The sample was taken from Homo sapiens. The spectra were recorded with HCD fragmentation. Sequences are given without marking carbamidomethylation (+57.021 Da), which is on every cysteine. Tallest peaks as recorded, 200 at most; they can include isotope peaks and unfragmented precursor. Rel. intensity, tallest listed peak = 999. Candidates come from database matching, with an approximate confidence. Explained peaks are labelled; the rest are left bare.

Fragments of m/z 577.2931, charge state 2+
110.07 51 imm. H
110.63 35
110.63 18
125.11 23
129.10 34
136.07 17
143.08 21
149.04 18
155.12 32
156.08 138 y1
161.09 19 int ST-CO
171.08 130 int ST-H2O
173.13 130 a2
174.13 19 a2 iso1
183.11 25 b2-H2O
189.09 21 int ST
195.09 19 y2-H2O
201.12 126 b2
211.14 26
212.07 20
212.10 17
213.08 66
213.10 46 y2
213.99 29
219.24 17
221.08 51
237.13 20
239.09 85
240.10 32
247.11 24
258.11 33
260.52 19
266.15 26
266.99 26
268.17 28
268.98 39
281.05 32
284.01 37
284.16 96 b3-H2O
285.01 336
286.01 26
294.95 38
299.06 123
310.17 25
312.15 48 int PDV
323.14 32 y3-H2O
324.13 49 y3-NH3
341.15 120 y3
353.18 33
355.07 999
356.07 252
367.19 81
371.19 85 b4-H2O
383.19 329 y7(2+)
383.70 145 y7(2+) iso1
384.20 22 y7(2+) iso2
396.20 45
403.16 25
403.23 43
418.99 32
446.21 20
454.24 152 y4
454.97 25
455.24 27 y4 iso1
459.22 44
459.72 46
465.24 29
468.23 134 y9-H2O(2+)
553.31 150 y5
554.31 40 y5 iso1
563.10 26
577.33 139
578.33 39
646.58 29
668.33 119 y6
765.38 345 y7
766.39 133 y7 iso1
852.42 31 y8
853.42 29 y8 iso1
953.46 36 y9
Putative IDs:
  LSTSPDVIQGH - 0.99
PTMs: none; Molecular formula: C49H80N14O18; Theoretical neutral mass: 1152.5775 Da; Matched intensity: 46%; Bonds covered: 9 of 10; Precursor neutral mass: 1152.572 Da; Order not fixed by the main ion series: L1-S2